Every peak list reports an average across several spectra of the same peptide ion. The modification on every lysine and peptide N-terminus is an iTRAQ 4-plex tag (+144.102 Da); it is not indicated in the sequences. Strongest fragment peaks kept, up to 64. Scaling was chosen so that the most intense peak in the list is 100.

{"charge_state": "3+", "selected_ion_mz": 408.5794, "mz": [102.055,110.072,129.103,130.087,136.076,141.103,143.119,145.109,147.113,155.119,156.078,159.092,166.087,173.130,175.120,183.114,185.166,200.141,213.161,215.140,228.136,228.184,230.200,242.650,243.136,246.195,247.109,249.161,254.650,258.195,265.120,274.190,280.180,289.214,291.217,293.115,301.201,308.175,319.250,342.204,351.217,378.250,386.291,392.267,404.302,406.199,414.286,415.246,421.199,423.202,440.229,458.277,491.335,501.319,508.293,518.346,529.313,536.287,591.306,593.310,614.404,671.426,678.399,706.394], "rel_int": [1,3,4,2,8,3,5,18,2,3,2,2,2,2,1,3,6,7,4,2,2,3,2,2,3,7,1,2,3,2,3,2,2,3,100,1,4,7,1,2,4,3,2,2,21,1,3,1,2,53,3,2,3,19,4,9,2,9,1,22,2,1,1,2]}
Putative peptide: YDIGLNIK [near certain, 99%]
PTMs: only the fixed ones | Chemical formula: C51[13C]6H94N12[15N]2O15 | Theoretical neutral mass: 1222.7165 Da | Share of listed intensity explained: 72% | Backbone bonds with an ion: 7 of 7 | Order not fixed by the main ion series: none
Fragment annotation:
* 136.076 = immonium Y
* 145.109 = intact tag
* 200.141 = int LN-CO
* 228.136 = int LN
* 274.190 = y1-NH3
* 280.180 = a1
* 291.217 = y1
* 308.175 = b1
* 386.291 = y2-H2O
* 404.302 = y2
* 423.202 = b2
* 501.319 = y3-NH3
* 508.293 = a3
* 518.346 = y3
* 536.287 = b3
* 593.310 = b4
* 614.404 = y4-NH3
* 671.426 = y5-NH3
* 678.399 = a5
* 706.394 = b5

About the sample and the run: Sample from Plasmodium falciparum. Fragmentation was done with HCD.